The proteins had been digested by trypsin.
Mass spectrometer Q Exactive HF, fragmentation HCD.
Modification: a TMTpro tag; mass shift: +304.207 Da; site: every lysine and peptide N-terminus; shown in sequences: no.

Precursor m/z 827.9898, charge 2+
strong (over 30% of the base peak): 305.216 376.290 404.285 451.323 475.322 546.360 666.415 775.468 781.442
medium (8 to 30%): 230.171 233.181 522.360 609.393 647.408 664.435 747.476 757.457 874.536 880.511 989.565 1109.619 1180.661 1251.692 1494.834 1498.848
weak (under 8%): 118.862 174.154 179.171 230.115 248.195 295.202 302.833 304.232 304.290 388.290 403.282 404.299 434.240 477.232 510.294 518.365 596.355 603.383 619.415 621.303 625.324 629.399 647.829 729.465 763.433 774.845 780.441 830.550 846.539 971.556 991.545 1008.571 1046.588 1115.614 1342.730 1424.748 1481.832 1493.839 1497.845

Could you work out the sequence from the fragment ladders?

The precursor at m/z 827.9898, charge 2+, has a neutral mass of 1653.965 Da.

y ions read from the C-terminal end; the starting point is water plus a proton (19.018):
y1 451.323: +432.305 = K(+304.21)
y2 522.360: +71.037 = A
y3 609.393: +87.033 = S
y4 666.415: +57.022 = G
y5 781.442: +115.027 = D
y6 880.511: +99.069 = V
y7 1008.571: +128.060 = Q
y8 1109.619: +101.048 = T
y9 1180.661: +71.042 = A
y10 1251.692: +71.031 = A
Spacing between the final y ion and MH+: 403.28 = V with the terminal +304.21

We read the b series from the N-terminus, starting from a proton (1.007):
b1 404.285: +403.278 = V with the terminal +304.21
b2 475.322: +71.037 = A
b3 546.360: +71.038 = A
b4 647.408: +101.048 = T
b5 775.468: +128.060 = Q
b6 874.536: +99.068 = V
b7 989.565: +115.029 = D
b8 1046.588: +57.023 = G
Mass difference, last b ion to MH+ minus H2O: 590.37 = a gap that this step does not resolve

Peptide match VAATQVDGSAK; calc. mass 1653.955 Da.

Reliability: 99%
Assigned peaks: 230.115 = internal TQ | 305.216 = intact tag | 376.290 = a1 | 404.285 = b1 | 451.323 = y1 | 475.322 = b2 | 518.365 = a3 | 522.360 = y2 | 546.360 = b3 | 609.393 = y3 | 619.415 = a4 | 629.399 = b4-18 | 647.408 = b4 | 666.415 = y4 | 747.476 = a5 | 757.457 = b5-18 | 763.433 = y5-18 | 775.468 = b5 | 781.442 = y5 | 846.539 = a6 | 874.536 = b6 | 880.511 = y6 | 971.556 = b7-18 | 989.565 = b7 | 991.545 = y7-17 | 1008.571 = y7 | 1046.588 = b8 | 1109.619 = y8 | 1115.614 = b9-18 | 1180.661 = y9 | 1251.692 = y10